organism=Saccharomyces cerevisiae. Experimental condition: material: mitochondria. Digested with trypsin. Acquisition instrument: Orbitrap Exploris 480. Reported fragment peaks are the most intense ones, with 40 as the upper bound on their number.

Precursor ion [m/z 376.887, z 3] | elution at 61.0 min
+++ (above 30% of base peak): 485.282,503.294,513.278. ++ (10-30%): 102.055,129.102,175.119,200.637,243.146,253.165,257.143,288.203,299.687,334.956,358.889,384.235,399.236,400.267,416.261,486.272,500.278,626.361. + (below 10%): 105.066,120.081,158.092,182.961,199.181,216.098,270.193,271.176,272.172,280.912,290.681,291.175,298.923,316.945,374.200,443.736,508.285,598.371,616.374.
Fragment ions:
y1	175.119
y2	288.203
y3	416.261
y4	503.294
y5	616.374
y8(2+)	508.285
b2	270.193
b3	384.235
b4	513.278
b4(2+)	257.143
b5	626.361
y1-NH3	158.092
y2-NH3	271.176
y3-NH3	399.236
y4-H2O	485.282
y4-H2O(2+)	243.146
y5-H2O	598.371
y5-H2O(2+)	299.687
b2-NH3	253.165
int. SQ	216.098
imm. E	102.055
Potential peptides:
1) IRNELSQLR (almost certain)
Monoisotopic mass: 1127.6411 Da
Cleavages seen: 8 of 8
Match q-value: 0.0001
From protein: Assembly factor CBP4 (CBP4, P37267)
Species: Saccharomyces cerevisiae
Neutral mass: 1127.639 Da
Residues the ladder does not order: none